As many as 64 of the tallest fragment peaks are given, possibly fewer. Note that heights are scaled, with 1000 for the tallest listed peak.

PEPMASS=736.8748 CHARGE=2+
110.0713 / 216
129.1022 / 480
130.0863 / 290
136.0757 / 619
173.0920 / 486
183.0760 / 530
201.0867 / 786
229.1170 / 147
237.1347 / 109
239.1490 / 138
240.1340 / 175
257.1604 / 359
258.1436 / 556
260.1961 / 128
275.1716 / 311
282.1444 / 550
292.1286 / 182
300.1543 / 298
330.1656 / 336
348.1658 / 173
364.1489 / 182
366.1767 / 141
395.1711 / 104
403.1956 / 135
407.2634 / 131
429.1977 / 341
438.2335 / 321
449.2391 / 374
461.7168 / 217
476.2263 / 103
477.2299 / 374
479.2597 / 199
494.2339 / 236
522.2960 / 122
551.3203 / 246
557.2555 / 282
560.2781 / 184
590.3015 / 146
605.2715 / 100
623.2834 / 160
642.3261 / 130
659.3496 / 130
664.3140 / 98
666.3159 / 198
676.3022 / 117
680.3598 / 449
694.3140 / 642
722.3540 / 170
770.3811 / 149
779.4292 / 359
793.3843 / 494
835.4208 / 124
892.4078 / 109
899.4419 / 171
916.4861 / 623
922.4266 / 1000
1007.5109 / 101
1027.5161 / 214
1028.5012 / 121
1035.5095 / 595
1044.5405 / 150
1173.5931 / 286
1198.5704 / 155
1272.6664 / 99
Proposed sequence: (+26)-SSVEQHVELYQK
Estimated probability: 0.85
Lower-ranked matches: none
Modifications: an acetaldehyde adduct on the N-terminus
Calculated monoisotopic mass: 1471.7307 Da
Mass error: +2.9 ppm
Explained intensity: 77%
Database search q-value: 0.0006
Source protein: Transforming growth factor beta-1 proprotein (Tgfb1, P04202)
Protein positions: 162-173
Organism: Mus musculus
Neutral mass: 1471.735 Da
Residues whose order the peaks leave open: S1-S2, Q11-K12
Assignments: 922.4266: b8+, 201.0867: b2+, 694.3140: b6+, 916.4861: y7+, 136.0757: imm Y, 1035.5095: b9+, 258.1436: y2-NH3+, 282.1444: b3-H2O+, 183.0760: b2-H2O+, 793.3843: b7+, 173.0920: a2+, 129.1022: y1-H2O+, 680.3598: y5+, 257.1604: y2-H2O+, 779.4292: y6+, 429.1977: b4+, 438.2335: y3+, 275.1716: y2+, 300.1543: b3+, 130.0863: y1-NH3+, 1173.5931: y9+, 557.2555: b5+, 551.3203: y4+, 494.2339: internal VEQH, 461.7168: b8++, 110.0713: imm H, 1027.5161: y8-NH3+, 479.2597: internal HVEL, 666.3159: a6+, 292.1286: internal YQ, 348.1658: internal HVE-H2O, 1198.5704: b10+, 1044.5405: y8+, 229.1170: internal VE, 366.1767: internal HVE, 676.3022: b6-H2O+, 237.1347: internal HV, 1007.5109: a9+, 1272.6664: y10+

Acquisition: Sampled organism(s): Mus musculus. Sample conditions: strain: HEK293T; material: immunoprecipitate from cells. Digestion: trypsin. The peptide ions were fragmented by HCD; the mass spectrometer was Orbitrap Fusion Lumos.